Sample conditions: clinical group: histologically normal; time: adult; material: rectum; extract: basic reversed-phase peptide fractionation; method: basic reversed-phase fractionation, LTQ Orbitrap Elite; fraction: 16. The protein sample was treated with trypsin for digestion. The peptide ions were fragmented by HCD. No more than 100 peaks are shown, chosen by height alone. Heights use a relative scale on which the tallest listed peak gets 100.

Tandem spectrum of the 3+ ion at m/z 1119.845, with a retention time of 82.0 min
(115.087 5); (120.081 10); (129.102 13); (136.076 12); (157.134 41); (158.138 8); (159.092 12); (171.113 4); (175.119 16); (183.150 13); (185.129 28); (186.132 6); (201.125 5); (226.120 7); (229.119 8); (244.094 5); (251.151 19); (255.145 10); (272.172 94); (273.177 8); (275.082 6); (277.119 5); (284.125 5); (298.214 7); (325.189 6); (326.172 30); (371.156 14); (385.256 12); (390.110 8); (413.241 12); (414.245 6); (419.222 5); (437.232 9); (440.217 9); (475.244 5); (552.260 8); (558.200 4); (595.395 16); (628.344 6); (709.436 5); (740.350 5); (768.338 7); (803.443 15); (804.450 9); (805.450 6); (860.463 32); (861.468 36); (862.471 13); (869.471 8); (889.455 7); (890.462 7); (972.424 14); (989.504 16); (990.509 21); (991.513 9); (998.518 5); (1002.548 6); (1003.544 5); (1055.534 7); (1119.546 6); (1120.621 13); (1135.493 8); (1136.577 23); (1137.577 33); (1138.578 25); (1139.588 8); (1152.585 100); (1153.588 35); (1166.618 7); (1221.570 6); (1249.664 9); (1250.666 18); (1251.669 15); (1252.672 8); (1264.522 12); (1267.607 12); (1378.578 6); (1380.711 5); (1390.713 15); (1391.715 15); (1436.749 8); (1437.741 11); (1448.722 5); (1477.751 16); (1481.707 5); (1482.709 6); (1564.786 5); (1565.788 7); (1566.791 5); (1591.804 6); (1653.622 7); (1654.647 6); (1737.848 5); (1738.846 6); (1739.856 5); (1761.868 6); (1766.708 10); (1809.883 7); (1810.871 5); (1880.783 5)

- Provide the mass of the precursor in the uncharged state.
  The calculation (m/z − 1.00728) × 3 returns 3356.513 Da.

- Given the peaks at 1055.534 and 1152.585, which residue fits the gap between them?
  The spacing comes out at 97.051. That corresponds to proline (P), residue mass 97.053.

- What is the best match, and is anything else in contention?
  HLWN[Deamidated]GTFDYENC[Carbamidomethyl]DINPLDPGEC[Carbamidomethyl]NPLIPR
Confidence: 99%

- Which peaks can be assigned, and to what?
  120.08 -> F immonium; 136.08 -> Y immonium; 159.09 -> W immonium; 175.12 -> y1; 201.13 -> internal-DI-CO; 229.12 -> internal-DI; 244.09 -> internal-EN; 251.15 -> b2; 255.15 -> y2-NH3; 272.17 -> y2; 273.18 -> y2 isotope; 275.08 -> internal-NC[Carbamidomethyl]; 284.13 -> internal-PGE; 325.19 -> internal-INP; 326.17 -> internal-PLD; 385.26 -> y3; 390.11 -> internal-NC[Carbamidomethyl]D; 419.22 -> b3-H2O; 437.23 -> b3; 440.22 -> internal-DINP; 552.26 -> b4; 558.20 -> internal-PGEC[Carbamidomethyl]N; 595.40 -> y5; 709.44 -> y6; 869.47 -> y7; 972.42 -> b8; 998.52 -> y8; 1055.53 -> y9; 1135.49 -> b9; 1152.59 -> y10; 1153.59 -> y10 isotope; 1264.52 -> b10; 1267.61 -> y11; 1378.58 -> b11; 1380.71 -> y12; 1477.75 -> y13; 1591.80 -> y14; 1653.62 -> b13; 1766.71 -> b14; 1880.78 -> b15

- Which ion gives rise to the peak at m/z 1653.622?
  The peak at m/z 1653.622 is the ion b13, which here means the first 13 residues (HLWNGTFDYENCD), charge 1+.

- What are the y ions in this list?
  y1, y2, y3, y5, y6, y7, y8, y9, y10, y11, y12, y13 and y14.